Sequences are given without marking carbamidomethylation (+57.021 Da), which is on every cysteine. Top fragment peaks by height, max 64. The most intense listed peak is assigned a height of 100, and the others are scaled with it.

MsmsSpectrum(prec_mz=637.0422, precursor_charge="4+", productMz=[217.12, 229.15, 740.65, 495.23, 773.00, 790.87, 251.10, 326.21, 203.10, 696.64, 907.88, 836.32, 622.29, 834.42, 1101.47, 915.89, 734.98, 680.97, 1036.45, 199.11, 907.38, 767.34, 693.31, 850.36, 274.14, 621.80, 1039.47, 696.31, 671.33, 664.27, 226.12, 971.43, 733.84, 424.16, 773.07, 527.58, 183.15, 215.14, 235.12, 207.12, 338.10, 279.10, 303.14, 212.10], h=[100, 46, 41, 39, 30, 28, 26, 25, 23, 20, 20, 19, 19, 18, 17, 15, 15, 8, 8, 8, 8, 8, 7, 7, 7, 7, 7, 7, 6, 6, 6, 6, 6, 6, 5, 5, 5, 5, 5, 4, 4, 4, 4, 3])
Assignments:
mz,ion
229.15,y2+
326.21,y3+
279.10,b2+
664.27,b5+
836.32,b7+
850.36,b14++
907.38,b15++
971.43,b16++
740.65,b18+++
773.00,b19+++
1101.47,b18-H2O++
251.10,a2+
Assignment: DYNRDGDSYRSPWSNKYDPPL
ID confidence: 90%
Chemical formula: C112H157N31O38
Mass error: +3.6 ppm
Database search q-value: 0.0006
Measured neutral mass: 2544.140 Da

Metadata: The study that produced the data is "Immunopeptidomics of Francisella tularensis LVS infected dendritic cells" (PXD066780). Sample preparation did not include digestion with a protease. Spectrometer: Q Exactive.